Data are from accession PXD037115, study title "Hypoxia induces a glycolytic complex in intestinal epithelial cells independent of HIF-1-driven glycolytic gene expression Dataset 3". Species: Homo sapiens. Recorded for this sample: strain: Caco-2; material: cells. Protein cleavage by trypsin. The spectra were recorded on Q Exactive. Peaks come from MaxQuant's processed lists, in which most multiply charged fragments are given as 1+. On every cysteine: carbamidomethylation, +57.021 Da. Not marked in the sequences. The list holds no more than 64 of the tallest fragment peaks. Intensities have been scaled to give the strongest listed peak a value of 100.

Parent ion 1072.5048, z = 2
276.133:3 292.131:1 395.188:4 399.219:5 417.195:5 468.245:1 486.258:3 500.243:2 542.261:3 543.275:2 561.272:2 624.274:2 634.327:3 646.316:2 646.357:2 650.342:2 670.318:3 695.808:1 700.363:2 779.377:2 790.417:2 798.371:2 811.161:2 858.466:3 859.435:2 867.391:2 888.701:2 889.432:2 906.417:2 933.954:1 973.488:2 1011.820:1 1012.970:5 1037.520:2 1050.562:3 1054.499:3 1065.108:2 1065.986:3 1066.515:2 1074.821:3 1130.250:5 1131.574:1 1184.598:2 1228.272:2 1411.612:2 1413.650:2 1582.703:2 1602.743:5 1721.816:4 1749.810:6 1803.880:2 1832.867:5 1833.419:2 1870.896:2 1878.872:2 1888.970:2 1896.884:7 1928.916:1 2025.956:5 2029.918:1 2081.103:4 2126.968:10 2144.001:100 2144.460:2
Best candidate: TLTTSGTLSTHMDQQFFQT [highly likely, 90%]
Calculated monoisotopic mass: 2142.9892 Da
Error: +2.7 ppm
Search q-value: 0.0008
Measured neutral mass: 2142.995 Da
Order not fixed by the main ion series: T1-D13
Fragment ions: 2144.001: prec | 1896.884: b17 | 1749.810: b16 | 1602.743: b15 | 1012.970: b18++ | 399.219: b4-H2O | 395.188: y3 | 1721.816: a16 | 542.261: y4 | 670.318: y5 | 486.258: b5-H2O | 798.371: y6 | 543.275: b6-H2O | 1878.872: b17-H2O